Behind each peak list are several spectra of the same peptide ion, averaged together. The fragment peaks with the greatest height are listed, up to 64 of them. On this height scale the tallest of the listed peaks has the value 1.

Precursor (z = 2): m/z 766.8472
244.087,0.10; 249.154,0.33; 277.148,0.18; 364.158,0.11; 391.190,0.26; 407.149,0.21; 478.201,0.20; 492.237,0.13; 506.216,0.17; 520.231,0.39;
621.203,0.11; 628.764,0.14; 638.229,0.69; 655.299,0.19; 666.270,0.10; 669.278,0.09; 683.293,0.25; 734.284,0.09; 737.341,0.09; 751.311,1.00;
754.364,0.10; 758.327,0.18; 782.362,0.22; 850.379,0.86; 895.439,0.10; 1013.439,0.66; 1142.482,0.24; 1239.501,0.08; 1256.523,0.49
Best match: YINEYVIC(+57.02)NGC(+57.02)K (secure)
Modified residues: carbamidomethylation on C8 and carbamidomethylation on C11
Chemical formula: C66H101N17O21S2
Theoretical neutral mass: 1531.6799 Da
Explained intensity: 98%
Bond coverage: 8 of 11
Order taken from the database: Y1-I2, G10-K12
Annotated peaks: internal NE 244.087 | a2 249.154 | b2 277.148 | y3 364.158 | b3 391.190 | internal NEY 407.149 | y4 478.201 | a4 492.237 | internal NEYV 506.216 | b4 520.231 | y5-NH3 621.203 | y10 2+ 628.764 | y5 638.229 | a5 655.299 | b5-NH3 666.270 | b5 683.293 | y6-NH3 734.284 | y6 751.311 | a6 754.364 | precursor-NH3 2+ 758.327 | b6 782.362 | y7 850.379 | b7 895.439 | y8 1013.439 | y9 1142.482 | y10-NH3 1239.501 | y10 1256.523

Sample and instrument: The sample was sourced from Zea mays. Fragmentation | CID.